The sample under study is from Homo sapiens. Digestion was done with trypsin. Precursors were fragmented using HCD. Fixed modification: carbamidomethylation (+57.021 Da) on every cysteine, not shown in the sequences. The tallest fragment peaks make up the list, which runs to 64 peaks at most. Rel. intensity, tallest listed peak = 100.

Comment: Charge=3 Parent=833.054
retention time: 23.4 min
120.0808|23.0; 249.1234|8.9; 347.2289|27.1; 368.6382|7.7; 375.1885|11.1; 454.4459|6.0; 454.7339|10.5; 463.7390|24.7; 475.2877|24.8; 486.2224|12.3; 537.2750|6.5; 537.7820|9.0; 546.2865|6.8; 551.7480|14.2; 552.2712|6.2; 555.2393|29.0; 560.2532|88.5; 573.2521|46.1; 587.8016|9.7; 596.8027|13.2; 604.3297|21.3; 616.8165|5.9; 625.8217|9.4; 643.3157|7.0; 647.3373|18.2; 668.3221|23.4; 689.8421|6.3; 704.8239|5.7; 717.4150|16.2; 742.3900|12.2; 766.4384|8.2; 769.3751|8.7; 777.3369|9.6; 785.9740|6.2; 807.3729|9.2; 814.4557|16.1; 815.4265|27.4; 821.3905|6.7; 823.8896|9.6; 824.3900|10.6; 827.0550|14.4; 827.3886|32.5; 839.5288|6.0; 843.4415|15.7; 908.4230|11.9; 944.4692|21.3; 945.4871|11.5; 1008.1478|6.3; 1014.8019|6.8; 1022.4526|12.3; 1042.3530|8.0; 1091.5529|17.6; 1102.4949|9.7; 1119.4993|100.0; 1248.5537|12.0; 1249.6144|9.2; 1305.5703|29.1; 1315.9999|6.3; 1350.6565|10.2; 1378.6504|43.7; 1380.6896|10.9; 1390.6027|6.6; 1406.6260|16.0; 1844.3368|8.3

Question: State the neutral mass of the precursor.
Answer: It comes to 2496.140 Da, via (m/z − 1.00728) × 3.

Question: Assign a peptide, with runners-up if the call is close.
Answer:
1. GPSRASSVTTFTGEPNTCPRCSK: 99%

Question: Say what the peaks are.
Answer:
m/z 120.0808: immonium F
m/z 249.1234: internal TF
m/z 375.1885: internal SSVT
m/z 463.7390: b10-H2O^2
m/z 537.2750: b11-H2O^2
m/z 546.2865: b11^2
m/z 551.7480: y9-NH3^2
m/z 560.2532: y9^2
m/z 587.8016: b12-H2O^2
m/z 596.8027: b12^2
m/z 643.3157: b7
m/z 647.3373: y5
m/z 689.8421: b14^2
m/z 742.3900: b8
m/z 777.3369: y13^2
m/z 807.3729: y6
m/z 827.0550: p-H2O^3
m/z 827.3886: p-NH3^3
m/z 843.4415: b9
m/z 908.4230: y7
m/z 944.4692: b10
m/z 1022.4526: y8
m/z 1091.5529: b11
m/z 1102.4949: y9-NH3
m/z 1119.4993: y9
m/z 1248.5537: y10
m/z 1249.6144: b13
m/z 1305.5703: y11
m/z 1378.6504: b14
m/z 1406.6260: y12

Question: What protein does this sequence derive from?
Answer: Cysteine-rich protein 2 (CRIP2, P52943), residues 109 to 131.

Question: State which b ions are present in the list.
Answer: b7, b8, b9, b10, b11, b12, b13 and b14.

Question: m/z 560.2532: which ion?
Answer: m/z 560.2532 = y9^2; the last 9 residues (PNTCPRCSK), charge 2+.